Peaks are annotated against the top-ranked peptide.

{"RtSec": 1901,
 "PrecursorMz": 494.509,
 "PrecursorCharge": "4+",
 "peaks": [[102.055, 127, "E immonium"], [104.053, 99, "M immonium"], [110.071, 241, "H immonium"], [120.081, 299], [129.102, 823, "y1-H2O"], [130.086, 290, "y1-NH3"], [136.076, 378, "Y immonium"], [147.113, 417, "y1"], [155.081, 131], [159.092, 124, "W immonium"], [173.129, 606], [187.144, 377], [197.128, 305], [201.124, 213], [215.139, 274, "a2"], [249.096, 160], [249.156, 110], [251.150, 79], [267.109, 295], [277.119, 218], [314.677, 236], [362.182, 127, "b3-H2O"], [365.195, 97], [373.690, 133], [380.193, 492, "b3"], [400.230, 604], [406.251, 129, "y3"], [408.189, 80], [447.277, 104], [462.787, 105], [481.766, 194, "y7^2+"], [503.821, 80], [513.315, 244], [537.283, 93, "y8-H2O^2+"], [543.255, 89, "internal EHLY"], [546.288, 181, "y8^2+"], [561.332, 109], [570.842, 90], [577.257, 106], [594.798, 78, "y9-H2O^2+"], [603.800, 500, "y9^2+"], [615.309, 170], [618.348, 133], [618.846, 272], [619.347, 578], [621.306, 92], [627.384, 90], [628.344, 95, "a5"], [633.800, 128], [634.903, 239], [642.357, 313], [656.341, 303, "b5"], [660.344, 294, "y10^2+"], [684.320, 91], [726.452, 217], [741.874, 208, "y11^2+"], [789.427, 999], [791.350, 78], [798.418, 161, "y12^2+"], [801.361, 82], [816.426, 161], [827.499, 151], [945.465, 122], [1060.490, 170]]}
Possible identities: {"IEHLYLDEWVRDMKK": 0.99}
Modifications: none
Bond coverage: 8 of 14
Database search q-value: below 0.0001
From protein: GDP-mannose 4,6-dehydratase (gmd, B2URI9)
Taxon: Akkermansia muciniphila
Probable co-eluting peptide: SIFEIPGAR [z=2] - b2 = 201.12 | y4 = 400.23 | y5 = 513.32 | y6 = 642.36 | y7 = 789.43

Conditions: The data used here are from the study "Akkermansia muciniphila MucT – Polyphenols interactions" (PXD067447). Biological source: Akkermansia muciniphila ATCC BAA-835. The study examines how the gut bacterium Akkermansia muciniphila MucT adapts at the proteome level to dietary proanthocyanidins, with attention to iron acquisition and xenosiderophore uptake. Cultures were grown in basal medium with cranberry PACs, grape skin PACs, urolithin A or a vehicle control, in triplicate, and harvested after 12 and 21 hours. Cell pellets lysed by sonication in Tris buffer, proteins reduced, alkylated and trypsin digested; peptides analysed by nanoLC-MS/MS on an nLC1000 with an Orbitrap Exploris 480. Conditions of this sample: strain: MucT (ATCC BAA-835); material: cells; medium: basal medium; treatment: vehicle control; time: 12 h. The protein sample was treated with trypsin for digestion. Instrument and fragmentation method: Orbitrap Exploris 480, HCD.